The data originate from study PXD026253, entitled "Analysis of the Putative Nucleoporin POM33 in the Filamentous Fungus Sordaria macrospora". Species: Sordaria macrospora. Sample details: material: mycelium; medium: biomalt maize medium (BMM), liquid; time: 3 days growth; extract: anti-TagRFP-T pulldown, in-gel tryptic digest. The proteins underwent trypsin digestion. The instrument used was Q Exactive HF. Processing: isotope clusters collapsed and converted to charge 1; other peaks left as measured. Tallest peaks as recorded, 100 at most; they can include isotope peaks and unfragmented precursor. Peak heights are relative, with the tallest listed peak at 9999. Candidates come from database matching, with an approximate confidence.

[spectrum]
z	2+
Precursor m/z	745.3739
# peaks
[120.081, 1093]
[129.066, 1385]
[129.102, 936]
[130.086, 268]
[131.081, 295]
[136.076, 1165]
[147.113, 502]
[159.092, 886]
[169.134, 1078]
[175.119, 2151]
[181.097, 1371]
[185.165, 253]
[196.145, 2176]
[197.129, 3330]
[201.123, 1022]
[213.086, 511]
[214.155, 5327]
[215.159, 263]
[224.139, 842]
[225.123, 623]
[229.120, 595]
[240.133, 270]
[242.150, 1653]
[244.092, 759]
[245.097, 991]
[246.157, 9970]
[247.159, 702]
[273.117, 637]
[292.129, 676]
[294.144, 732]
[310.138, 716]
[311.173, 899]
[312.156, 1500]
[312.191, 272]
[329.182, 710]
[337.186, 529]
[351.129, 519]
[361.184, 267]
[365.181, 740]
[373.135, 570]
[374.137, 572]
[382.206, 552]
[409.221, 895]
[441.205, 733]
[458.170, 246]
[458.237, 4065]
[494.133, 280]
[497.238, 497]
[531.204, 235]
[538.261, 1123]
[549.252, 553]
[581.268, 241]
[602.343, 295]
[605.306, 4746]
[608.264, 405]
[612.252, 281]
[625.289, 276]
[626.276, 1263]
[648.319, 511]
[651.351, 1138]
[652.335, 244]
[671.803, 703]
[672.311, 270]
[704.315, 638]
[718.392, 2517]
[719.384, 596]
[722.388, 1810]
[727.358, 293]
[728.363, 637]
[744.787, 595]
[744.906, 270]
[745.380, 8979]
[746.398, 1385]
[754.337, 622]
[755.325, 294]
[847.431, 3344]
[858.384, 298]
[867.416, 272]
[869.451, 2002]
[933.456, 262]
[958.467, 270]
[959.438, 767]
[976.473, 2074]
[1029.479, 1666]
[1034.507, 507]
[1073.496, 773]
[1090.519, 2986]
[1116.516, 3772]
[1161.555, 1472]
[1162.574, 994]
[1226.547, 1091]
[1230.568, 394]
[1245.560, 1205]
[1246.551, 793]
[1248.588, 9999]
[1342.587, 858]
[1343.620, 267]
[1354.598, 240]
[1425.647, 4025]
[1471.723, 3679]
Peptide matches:
#1 QISANEEIFPDAR (confident, 99%)
Cleavages seen: 11 of 12
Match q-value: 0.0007
Protein's organism: Sordaria macrospora
Peptide ends: one end was not made by the enzyme
Assignments:
  175.119 y1
  246.157 y2
  361.184 y3
  458.237 y4
  605.306 y5
  718.392 y6
  847.431 y7
  976.473 y8
  1090.519 y9
  1161.555 y10
  1248.588 y11
  242.150 b2
  329.182 b3
  441.205 y4-NH3
  958.467 y8-H2O
  1073.496 y9-NH3
  1230.568 y11-H2O
  224.139 b2-H2O
  225.123 b2-NH3
  311.173 b3-H2O
  312.156 b3-NH3
  382.206 b4-H2O
  497.238 b5-NH3
  625.289 b6-H2O
  626.276 b6-NH3
  754.337 b7-H2O
  755.325 b7-NH3
  867.416 b8-H2O
  214.155 a2
  201.123 int IS
  213.086 int PD
  244.092 int NE
  273.117 int SAN
  373.135 int NEE
  120.081 imm F
  215.159 a2 iso1
  247.159 y2 iso1